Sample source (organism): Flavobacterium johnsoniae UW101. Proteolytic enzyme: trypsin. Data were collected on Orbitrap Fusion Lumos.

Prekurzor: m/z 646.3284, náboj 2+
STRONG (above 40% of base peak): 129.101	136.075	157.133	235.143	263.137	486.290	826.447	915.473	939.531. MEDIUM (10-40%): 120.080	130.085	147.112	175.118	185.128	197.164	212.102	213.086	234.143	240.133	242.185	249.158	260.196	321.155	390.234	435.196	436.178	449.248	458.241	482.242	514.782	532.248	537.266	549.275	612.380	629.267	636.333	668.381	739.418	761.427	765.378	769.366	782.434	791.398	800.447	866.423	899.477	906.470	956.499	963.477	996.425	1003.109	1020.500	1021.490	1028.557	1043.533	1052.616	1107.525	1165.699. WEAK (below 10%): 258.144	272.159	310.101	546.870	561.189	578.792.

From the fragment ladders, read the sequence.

Precursor m/z 646.3284 at 2+ works out to 1290.642 Da neutral mass.

y-ion series, C-terminus onward, starting at 19.018 (water plus a proton):
y1 147.112: +128.094 = K
y2 234.143: +87.031 = S
y ion 390.234: +156.091 = a mass that would fit R, or G + V
y ion 537.266: +147.032 = M(+15.99)
y ion 636.333: +99.067 = V
y ion 765.378: +129.045 = E
y ion 866.423: +101.045 = T
y ion 963.477: +97.054 = P
y ion 1020.500: +57.023 = G
y ion 1107.525: +87.025 = S
The whole peptide (MH+) lies 184.12 above the last y ion, matching a mass that would fit A + L/I

Series: b; read from: N-terminus; start: a proton (1.007):
b2 185.128: +184.121 = a mass that would fit A + L/I
b3 272.159: +87.031 = S

That gives [184.121]SGPTEVM(+15.99)[156.091]SK; these steps do not settle the rest.

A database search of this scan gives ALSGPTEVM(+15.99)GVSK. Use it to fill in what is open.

Gap 184.121 -> AL (184.121)
Gap 156.091 -> GV (156.090)
Whole peptide: calculated 1290.649 Da, measured 1290.642.

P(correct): 99%
Peak assignments: 129.101 = y1-18, 130.085 = y1-17, 147.112 = y1, 157.133 = a2, 185.128 = b2, 234.143 = y2, 240.133 = LSG-18 internal, 258.144 = LSG internal, 272.159 = b3, 390.234 = y4, 482.242 = y9(2+), 537.266 = y5, 636.333 = y6, 765.378 = y7, 866.423 = y8, 899.477 = y9-64, 956.499 = y10-64, 963.477 = y9, 1020.500 = y10, 1043.533 = y11-64, 1107.525 = y11